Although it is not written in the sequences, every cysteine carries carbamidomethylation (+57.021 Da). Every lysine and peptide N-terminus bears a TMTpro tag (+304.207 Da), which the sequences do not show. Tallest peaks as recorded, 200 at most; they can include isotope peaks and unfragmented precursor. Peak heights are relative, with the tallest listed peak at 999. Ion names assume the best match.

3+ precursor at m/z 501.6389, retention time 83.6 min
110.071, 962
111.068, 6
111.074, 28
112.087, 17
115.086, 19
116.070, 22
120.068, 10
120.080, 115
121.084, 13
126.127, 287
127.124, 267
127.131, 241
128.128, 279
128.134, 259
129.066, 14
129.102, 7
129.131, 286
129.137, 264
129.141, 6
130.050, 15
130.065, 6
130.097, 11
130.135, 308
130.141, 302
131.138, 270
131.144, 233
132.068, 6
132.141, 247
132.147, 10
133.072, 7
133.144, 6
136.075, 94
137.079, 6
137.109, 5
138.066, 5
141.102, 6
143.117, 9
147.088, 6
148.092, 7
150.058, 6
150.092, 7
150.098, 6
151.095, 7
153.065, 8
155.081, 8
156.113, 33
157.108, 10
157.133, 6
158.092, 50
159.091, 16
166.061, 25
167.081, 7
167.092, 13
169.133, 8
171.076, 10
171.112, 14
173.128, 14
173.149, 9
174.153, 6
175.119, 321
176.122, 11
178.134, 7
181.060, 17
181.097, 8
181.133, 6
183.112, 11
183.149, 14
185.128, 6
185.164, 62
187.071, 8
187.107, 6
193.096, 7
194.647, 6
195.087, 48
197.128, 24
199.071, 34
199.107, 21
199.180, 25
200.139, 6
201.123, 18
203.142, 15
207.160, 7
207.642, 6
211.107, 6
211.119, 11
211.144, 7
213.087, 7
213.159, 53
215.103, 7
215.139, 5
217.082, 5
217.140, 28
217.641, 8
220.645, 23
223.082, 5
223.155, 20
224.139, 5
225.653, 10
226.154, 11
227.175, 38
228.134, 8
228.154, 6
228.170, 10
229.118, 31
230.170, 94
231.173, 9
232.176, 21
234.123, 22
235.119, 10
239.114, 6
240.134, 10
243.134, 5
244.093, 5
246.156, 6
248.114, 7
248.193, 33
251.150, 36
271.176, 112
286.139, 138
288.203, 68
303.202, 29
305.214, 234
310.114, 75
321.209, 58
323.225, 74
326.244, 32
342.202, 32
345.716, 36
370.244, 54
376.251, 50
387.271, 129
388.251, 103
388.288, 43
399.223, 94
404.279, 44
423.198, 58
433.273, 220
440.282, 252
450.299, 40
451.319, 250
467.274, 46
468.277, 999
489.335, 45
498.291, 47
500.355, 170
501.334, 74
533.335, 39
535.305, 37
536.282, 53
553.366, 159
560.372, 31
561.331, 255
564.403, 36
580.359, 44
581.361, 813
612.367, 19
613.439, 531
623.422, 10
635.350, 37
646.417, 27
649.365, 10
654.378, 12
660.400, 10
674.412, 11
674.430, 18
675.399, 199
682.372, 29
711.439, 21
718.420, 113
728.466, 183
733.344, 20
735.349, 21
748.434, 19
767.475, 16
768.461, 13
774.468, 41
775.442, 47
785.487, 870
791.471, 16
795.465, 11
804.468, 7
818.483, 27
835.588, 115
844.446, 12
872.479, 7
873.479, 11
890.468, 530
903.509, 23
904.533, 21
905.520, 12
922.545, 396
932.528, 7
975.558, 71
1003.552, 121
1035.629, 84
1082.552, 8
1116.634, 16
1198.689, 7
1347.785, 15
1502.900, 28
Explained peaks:
468.28 → b1
110.07 → imm H
785.49 → y7
581.36 → b2
613.44 → y5
890.47 → b5
922.55 → y8
175.12 → y1
130.14 → tag reporter
130.14 → tag reporter
126.13 → tag reporter
129.13 → tag reporter
128.13 → tag reporter
131.14 → tag reporter
127.12 → tag reporter
129.14 → tag reporter
128.13 → tag reporter
440.28 → a1
132.14 → tag reporter
127.13 → tag reporter
305.21 → whole tag
131.14 → tag reporter
728.47 → y6
553.37 → a2
286.14 → internal GDL
387.27 → y3
1003.55 → b6
718.42 → b3
271.18 → y2-NH3
399.22 → internal GDLI
136.08 → imm Y
1035.63 → y9
310.11 → internal HGD
975.56 → a6
288.20 → y2
185.16 → internal IV-CO
423.20 → internal LHGD
370.24 → y3-NH3
213.16 → internal IV
158.09 → y1-NH3
195.09 → internal HG
775.44 → b4
227.18 → internal LI
251.15 → internal LH
326.24 → internal LIV
342.20 → internal DLI
229.12 → internal DL
1502.90 → precursor
111.07 → imm H 13C
199.18 → internal LI-CO
711.44 → y6-NH3
904.53 → y8-H2O
223.16 → internal LH-CO
201.12 → internal DL-CO
112.09 → imm R-NH3
767.48 → y7-H2O
1116.63 → b7
768.46 → y7-NH3
167.09 → internal HG-CO
905.52 → y8-NH3
176.12 → y1 13C
132.15 → tag reporter
157.11 → y1-H2O
137.08 → imm Y 13C
129.14 → tag reporter
133.14 → tag reporter
Candidates, best first:
1. YLHGDLIVIR [firm]
Modifications: only the fixed ones; Molecular formula: C64[13C]7H116N16[15N]2O17; Calculated mass: 1501.8941 Da; Mass error: +0.5 ppm; Backbone bonds with an ion: 9 of 9; From protein: Chondroitin sulfate N-acetylgalactosaminyltransferase 2 (Csgalnact2, Q8C1F4); Position in protein: 466-475; Organism: Mus musculus; Precursor neutral mass: 1501.895 Da

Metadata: Material from Mus musculus was analysed. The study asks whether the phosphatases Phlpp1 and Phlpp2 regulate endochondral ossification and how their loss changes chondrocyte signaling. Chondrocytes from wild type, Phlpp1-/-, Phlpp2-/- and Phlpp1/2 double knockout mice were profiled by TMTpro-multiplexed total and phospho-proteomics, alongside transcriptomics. Sample details: material: chondrocytes; extract: total protein (unenriched); fraction: 11. enzyme=trypsin. MS/MS acquired on Orbitrap Fusion Lumos.